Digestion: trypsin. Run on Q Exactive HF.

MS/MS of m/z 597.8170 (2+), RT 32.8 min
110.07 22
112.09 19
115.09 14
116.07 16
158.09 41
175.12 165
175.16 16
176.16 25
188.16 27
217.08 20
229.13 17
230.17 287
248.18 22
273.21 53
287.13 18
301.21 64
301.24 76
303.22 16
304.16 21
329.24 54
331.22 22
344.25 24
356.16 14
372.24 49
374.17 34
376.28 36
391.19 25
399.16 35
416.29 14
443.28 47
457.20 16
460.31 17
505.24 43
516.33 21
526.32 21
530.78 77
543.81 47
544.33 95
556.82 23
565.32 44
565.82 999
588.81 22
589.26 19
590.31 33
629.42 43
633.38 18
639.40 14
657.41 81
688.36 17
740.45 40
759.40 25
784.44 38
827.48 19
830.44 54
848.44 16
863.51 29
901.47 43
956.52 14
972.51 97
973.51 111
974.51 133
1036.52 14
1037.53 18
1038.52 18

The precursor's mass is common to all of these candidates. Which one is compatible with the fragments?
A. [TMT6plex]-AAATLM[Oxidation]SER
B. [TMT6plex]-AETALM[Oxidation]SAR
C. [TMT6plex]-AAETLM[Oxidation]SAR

(A)

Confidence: near certain, 99%
Assignments:
175.12	y(1)
304.16	y(2)
391.19	y(3)
301.21	b(1)
372.24	b(2)
443.28	b(3)
544.33	b(4)
657.41	b(5)
158.09	y(1)-NH3
287.13	y(2)-NH3
374.17	y(3)-NH3
688.36	y(6)-CH4SO
759.40	y(7)-CH4SO
830.44	y(8)-CH4SO
526.32	b(4)-H2O
639.40	b(5)-H2O
740.45	b(6)-CH4SO
827.48	b(7)-CH4SO
273.21	a(1)
344.25	a(2)
516.33	a(4)
629.42	a(5)
565.82	precursor-CH4SO++
588.81	precursor-H2O++
112.09	immonium R-NH3
230.17	tag ion